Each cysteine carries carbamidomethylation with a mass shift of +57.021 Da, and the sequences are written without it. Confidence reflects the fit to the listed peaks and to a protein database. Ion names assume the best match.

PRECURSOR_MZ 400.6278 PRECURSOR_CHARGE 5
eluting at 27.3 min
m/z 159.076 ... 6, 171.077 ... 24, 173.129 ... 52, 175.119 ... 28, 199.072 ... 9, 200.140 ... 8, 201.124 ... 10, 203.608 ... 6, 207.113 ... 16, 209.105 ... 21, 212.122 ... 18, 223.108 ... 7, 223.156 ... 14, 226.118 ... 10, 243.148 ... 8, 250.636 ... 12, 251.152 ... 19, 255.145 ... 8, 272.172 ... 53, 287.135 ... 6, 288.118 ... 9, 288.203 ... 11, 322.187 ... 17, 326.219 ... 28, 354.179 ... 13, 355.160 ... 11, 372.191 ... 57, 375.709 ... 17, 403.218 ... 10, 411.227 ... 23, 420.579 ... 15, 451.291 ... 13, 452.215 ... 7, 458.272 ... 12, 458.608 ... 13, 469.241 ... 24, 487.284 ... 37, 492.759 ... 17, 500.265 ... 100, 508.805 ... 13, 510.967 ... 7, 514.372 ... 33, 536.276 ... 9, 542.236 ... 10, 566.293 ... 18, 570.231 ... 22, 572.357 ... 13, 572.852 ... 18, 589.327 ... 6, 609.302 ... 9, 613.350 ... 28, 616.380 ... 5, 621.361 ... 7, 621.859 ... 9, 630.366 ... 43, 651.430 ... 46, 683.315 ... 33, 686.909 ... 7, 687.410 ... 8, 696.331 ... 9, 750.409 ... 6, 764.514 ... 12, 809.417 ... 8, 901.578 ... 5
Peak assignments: y1 at 175.12, y2 at 288.20, y4 at 514.37, y5 at 651.43, y5²⁺ at 326.22, y6 at 764.51, y7 at 901.58, y7²⁺ at 451.29, y8²⁺ at 508.81, y9²⁺ at 572.85, y10²⁺ at 630.37, y10³⁺ at 420.58, y11²⁺ at 686.91, y11³⁺ at 458.27, y12³⁺ at 487.28, y13³⁺ at 510.97, b2 at 243.15, b3 at 372.19, b4 at 469.24, y10-H2O²⁺ at 621.36, b2-NH3 at 226.12, b3-H2O at 354.18, b3-NH3 at 355.16, b4-NH3 at 452.22, b6-H2O at 609.30, int(AS) at 159.08, int(SL-CO) at 173.13, int(SL) at 201.12, int(HI-CO) at 223.16, int(HI) at 251.15, y11³⁺ isotope at 458.61, y10-H2O²⁺ isotope at 621.86, y11²⁺ isotope at 687.41
Likeliest peptide: KNEPASLDKDHIHILLR
P(correct): 0.99
Chemical formula: C88H147N27O26
Theoretical neutral mass: 1998.1011 Da
Error: +0.8 ppm
Matched intensity: 52%
Cleavages seen: 14 of 16
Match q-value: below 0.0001
Species: Photorhabdus laumondii
Measured neutral mass: 1998.103 Da
Probable co-eluting peptide: ESYAHLPMPR (3+, m/z 400.87): y2 at 272.17, y3 at 403.22, y4 at 500.27, y5 at 613.35, y6 at 750.41

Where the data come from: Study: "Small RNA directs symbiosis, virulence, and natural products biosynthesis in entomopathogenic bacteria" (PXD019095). The sample was prepared from Photorhabdus laumondii. The digestion used trypsin. Run on Q Exactive.